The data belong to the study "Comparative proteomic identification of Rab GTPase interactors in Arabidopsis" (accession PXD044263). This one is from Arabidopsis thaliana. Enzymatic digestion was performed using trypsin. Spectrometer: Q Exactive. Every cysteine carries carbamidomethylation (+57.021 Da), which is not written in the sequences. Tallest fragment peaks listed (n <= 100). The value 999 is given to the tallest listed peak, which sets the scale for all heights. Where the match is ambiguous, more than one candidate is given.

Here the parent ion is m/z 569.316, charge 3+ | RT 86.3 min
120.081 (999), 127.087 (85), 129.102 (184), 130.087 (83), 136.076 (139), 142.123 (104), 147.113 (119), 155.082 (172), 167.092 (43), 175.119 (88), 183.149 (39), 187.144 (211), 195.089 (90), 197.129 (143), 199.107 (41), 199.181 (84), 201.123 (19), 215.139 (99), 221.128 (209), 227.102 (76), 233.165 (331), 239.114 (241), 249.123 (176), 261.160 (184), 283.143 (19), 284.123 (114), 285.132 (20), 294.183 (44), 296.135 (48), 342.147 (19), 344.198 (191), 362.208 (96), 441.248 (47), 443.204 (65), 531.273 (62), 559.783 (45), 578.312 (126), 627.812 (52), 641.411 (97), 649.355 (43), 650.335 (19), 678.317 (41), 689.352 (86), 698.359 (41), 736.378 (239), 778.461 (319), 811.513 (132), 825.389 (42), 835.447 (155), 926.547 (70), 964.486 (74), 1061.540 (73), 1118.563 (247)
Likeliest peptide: ITFLIGPEVSAHFFK
Conf.: 99%
Modified residues: none
Bonds covered: 11 of 14
Protein's organism: Arabidopsis thaliana
Precursor neutral mass: 1704.926 Da
Order not shown by the fragments: I1-T2, S10-A11
Peak identities: y_1 +K (147.113), y_2 +F (294.183), y_3 +F (441.248), y_3^2 (221.128), y_4 +H (578.312), y_6 +SA (736.378), y_7 +V (835.447), y_8 +E (964.486), y_9 +P (1061.540), y_9^2 (531.273), y_10 +G (1118.563), y_10^2 (559.783), b_2 +IT (215.139), b_3 +F (362.208), y_1-18 (129.102), y_1-17 (130.087), b_2-18 (197.129), b_3-18 (344.198), a_2 (187.144), GP-28 internal (127.087), GP internal (155.082), PE-28 internal (199.107), PE internal (227.102), FL-28 internal (233.165), TF internal (249.123), FL internal (261.160), GPE internal (284.123), HF internal (285.132), SAH internal (296.135), SAHF internal (443.204), immonium F (120.081)